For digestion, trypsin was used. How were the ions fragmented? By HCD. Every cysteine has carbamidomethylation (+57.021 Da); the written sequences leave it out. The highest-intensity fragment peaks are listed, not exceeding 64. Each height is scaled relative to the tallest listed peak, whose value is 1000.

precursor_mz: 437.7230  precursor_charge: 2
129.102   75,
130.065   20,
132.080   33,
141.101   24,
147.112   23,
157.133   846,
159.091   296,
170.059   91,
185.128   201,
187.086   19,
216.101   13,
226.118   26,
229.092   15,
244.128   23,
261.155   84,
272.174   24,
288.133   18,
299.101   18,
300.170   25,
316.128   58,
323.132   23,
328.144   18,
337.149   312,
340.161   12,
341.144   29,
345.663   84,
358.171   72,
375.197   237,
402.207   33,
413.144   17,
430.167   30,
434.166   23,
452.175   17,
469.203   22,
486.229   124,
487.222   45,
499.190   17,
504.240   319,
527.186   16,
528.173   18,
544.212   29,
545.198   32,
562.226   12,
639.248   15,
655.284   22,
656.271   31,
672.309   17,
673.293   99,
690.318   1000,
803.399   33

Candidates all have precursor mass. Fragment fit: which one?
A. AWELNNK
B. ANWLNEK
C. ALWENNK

Which one? C, ALWENNK.

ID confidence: firm, 99%
Fragment ions:
147.11	y1+
261.16	y2+
375.20	y3+
504.24	y4+
690.32	y5+
345.66	y5++
803.40	y6+
402.21	y6++
185.13	b2+
129.10	y1-H2O+
244.13	y2-NH3+
358.17	y3-NH3+
486.23	y4-H2O+
672.31	y5-H2O+
673.29	y5-NH3+
337.15	y5-NH3++
157.13	a2+
229.09	NN internal
272.17	LW-CO internal
288.13	WE-CO internal
300.17	LW internal
316.13	WE internal
430.17	WEN internal
544.21	WENN internal
159.09	W immonium